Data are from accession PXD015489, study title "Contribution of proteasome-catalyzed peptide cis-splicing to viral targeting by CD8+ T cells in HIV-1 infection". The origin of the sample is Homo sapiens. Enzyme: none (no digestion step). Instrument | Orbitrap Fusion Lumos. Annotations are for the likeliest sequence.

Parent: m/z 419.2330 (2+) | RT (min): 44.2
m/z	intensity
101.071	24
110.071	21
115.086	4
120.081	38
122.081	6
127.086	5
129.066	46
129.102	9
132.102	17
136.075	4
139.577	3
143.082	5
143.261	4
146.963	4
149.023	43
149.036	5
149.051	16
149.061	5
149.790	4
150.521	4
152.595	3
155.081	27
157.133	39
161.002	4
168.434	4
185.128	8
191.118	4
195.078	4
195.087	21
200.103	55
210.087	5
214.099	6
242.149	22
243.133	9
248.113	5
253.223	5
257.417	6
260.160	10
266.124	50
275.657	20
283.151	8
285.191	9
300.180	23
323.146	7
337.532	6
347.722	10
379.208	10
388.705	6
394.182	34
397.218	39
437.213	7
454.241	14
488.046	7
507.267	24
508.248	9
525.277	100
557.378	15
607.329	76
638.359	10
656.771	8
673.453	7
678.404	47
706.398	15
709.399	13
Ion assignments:
ion	m/z
y1 +L	132.102
y2 +Q	260.160
y3 +H	397.218
y4 +G	454.241
y5 +A	525.277
y6 +L	638.359
y7 +A	709.399
b2 +GA	129.066
b3 +A	200.103
y2-18	242.149
y2-17	243.133
y3-18	379.208
y4-17	437.213
y5-17	508.248
a2	101.071
int AGH	266.124
int GHQ	323.146
int AGHQ	394.182
imm. H	110.071
Matches:
- GAALAGHQL: 0.99
Backbone bonds with an ion: 7 of 8 | Organism: Homo sapiens | Residues the ladder does not order: G1-A2